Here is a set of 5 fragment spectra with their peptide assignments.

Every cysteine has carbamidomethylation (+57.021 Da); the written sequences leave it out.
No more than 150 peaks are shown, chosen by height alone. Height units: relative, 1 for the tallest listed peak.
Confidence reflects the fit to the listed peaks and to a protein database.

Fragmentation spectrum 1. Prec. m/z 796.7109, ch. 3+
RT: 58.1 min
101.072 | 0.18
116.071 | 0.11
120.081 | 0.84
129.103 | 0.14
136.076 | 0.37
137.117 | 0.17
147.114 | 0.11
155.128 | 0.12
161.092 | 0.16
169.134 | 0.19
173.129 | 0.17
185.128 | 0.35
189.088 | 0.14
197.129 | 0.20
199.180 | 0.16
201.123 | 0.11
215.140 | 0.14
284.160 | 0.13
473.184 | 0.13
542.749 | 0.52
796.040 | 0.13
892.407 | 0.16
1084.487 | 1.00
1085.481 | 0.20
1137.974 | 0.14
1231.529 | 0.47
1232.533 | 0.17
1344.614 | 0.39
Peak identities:
185.128 → y1
1084.487 → y8
542.749 → y8²⁺
189.088 → b2
161.092 → a2
120.081 → imm. F
1085.481 → y8+i
Proposed peptide: TSGNVEDDLIIFPDDCEFK[+8.0142]R[+10.0083]
Certainty: strong
Precursor error: +1.6 ppm | Matched intensity: 45%

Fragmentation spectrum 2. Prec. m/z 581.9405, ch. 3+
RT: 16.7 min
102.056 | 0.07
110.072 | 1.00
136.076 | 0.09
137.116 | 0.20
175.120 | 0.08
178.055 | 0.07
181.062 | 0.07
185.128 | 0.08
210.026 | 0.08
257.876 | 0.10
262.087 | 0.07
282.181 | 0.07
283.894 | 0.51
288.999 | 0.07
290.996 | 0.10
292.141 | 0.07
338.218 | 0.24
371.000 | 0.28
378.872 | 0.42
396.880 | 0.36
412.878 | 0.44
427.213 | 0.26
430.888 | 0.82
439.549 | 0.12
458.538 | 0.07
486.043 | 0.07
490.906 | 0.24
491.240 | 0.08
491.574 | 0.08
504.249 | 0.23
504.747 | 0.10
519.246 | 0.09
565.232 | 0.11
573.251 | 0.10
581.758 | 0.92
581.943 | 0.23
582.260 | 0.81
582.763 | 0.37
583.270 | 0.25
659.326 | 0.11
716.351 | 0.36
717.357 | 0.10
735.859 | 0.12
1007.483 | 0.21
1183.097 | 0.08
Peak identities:
185.128 → y1
659.326 → y7
716.351 → y8
427.213 → y9²⁺
1007.483 → y11
504.249 → y11²⁺
735.859 → y16²⁺
490.906 → y16³⁺
565.232 → b6
292.141 → int(PGH)
110.072 → imm. H
491.240 → y16³⁺+i
491.574 → y16³⁺+2i
504.747 → y11²⁺+i
717.357 → y8+i
Proposed peptide: GDTPGHATPGHGGATSSAR[+10.0083]
Certainty: strong
Precursor error: +2.1 ppm | Matched intensity: 30%

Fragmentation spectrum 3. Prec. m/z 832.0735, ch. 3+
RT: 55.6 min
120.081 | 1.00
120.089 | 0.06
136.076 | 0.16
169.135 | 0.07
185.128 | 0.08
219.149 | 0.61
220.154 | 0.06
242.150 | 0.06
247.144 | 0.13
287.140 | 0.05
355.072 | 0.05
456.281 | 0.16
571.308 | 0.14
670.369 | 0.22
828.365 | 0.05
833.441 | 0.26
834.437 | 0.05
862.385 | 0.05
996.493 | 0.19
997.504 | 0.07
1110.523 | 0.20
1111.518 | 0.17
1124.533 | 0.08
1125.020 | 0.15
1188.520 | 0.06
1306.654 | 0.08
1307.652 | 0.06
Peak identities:
185.128 → y1
456.281 → y4
571.308 → y5
670.369 → y6
996.493 → y8
1110.523 → y9
1306.654 → y11
1124.533 → y20²⁺
247.144 → b2
1188.520 → b11
219.149 → a2
120.081 → imm. F
136.076 → imm. Y
220.154 → a2+i
997.504 → y8+i
1111.518 → y9+i
1307.652 → y11+i
Proposed peptide: FVDGLM[+15.9949]IHSGDPVNYYVDTAVR[+10.0083]
Certainty: strong
Precursor error: +4.5 ppm | Matched intensity: 80%

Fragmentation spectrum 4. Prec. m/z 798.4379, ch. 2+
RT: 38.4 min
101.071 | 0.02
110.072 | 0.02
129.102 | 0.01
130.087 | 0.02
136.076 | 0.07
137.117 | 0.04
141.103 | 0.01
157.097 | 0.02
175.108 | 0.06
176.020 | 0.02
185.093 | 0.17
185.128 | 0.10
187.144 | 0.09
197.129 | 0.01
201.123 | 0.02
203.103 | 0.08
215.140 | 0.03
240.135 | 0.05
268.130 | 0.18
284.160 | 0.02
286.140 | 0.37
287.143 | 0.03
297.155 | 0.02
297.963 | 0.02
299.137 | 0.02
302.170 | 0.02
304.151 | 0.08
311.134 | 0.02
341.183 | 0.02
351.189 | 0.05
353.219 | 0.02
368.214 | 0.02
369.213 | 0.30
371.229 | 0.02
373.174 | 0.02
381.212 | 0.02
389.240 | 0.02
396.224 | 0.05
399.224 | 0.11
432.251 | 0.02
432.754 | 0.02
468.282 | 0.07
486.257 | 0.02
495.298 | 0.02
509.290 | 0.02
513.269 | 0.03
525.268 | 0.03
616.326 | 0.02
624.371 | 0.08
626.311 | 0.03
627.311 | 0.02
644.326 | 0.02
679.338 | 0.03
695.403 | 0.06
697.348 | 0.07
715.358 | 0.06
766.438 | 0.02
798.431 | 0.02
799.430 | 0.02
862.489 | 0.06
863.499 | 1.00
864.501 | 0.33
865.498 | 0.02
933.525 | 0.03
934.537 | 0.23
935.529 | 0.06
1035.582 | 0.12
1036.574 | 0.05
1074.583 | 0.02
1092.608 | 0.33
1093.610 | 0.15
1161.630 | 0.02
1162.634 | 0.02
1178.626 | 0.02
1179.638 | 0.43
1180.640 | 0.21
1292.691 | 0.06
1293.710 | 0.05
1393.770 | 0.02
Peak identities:
185.128 → y1
369.213 → y3
468.282 → y4
624.371 → y6
695.403 → y7
766.438 → y8
863.499 → y9
432.251 → y9²⁺
934.537 → y10
1035.582 → y11
1092.608 → y12
1179.638 → y13
1393.770 → y15
203.103 → b2
304.151 → b3
509.290 → y11-H2O²⁺
1074.583 → y12-H2O
1161.630 → y13-H2O
185.093 → b2-H2O
286.140 → b3-H2O
399.224 → b4-H2O
486.257 → b5-H2O
644.326 → b7-H2O
715.358 → b8-H2O
175.108 → a2
798.431 → prec²⁺
129.102 → int(GV-CO)
157.097 → int(GV)
187.144 → int(TL-CO)
197.129 → int(VP)
201.123 → int(LS)
215.140 → int(TL)
240.135 → int(APA)
284.160 → int(VPS)
297.155 → int(PAAG)
302.170 → int(TLS)
341.183 → int(TAPA)
353.219 → int(GVVP)
396.224 → int(PAAGV)
287.143 → b3-H2O+i
432.754 → y9²⁺+i
864.501 → y9+i
865.498 → y9+2i
1093.610 → y12+i
1162.634 → y13-H2O+i
1180.640 → y13+i
Proposed peptide: TTTLSGTAPAAGVVPSR[+10.0083]
Certainty: very strong
Precursor error: +3.7 ppm | Matched intensity: 81%

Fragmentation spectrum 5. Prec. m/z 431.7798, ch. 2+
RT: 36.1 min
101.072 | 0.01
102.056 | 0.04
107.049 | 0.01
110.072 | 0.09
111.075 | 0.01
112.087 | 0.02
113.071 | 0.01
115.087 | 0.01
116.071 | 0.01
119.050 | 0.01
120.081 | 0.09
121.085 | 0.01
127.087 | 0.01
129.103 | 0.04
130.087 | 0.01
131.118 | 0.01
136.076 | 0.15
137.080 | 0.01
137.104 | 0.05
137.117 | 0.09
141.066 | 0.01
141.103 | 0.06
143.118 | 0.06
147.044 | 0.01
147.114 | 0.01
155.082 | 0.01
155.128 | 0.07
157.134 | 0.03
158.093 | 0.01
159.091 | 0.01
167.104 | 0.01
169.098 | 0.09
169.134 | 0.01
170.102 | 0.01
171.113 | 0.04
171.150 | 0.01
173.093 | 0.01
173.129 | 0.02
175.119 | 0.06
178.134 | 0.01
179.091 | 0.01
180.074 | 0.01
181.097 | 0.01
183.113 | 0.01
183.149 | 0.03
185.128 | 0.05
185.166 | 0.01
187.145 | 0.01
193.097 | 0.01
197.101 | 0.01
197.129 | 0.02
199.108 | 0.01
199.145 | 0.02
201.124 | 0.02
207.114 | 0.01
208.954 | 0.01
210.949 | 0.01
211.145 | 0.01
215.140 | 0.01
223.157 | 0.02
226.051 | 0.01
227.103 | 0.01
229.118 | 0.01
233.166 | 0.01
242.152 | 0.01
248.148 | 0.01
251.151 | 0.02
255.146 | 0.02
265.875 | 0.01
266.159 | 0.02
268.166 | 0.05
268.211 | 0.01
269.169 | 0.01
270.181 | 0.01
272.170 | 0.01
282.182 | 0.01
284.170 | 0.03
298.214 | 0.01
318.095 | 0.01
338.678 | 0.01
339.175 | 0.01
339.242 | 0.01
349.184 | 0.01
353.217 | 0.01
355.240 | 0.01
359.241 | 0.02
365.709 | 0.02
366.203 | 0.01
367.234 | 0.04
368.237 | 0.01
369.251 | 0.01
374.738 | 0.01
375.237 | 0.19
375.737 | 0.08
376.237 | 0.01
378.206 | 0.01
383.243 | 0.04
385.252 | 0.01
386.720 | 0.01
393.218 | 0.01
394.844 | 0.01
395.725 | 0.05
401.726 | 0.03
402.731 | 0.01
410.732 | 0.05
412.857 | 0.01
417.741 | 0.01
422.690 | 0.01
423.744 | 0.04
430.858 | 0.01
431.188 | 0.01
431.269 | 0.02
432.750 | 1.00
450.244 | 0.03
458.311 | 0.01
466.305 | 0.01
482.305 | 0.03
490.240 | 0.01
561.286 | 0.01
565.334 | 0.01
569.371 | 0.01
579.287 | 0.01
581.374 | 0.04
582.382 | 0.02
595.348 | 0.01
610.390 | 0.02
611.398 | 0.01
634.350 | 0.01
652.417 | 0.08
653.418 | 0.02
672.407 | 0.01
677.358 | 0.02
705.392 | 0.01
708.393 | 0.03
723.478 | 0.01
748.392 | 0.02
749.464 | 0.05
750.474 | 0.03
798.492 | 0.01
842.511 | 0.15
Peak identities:
155.128 → y1
284.170 → y2
383.243 → y3
482.305 → y4
581.374 → y5
652.417 → y6
749.464 → y7
375.237 → y7²⁺
211.145 → b2
282.182 → b3
137.117 → y1-H2O
266.159 → y2-H2O
183.149 → a2
268.166 → int(PAV)
270.181 → int(AVV)
298.214 → int(VVV)
367.234 → int(PAVV)
369.251 → int(AVVV)
466.305 → int(PAVVV)
595.348 → int(PAVVVE)
102.056 → imm. E
269.169 → int(PAV)+i
368.237 → int(PAVV)+i
375.737 → y7²⁺+i
376.237 → y7²⁺+2i
582.382 → y5+i
653.418 → y6+i
Proposed peptide: IPAVVVEK[+8.0142]
Certainty: very strong
Precursor error: +4.1 ppm | Matched intensity: 25%

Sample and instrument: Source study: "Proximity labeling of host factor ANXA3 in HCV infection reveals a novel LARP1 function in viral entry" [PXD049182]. Sample conditions: organism: Homo sapiens; hepatitis C virus; strain: Huh7.5; material: cell lysate streptavidin pull-down; extract: biotinylated proteins, streptavidin enrichment, in-gel trypsin digest. Enzymatic digestion was performed using trypsin. Run on Q Exactive, fragmented with HCD.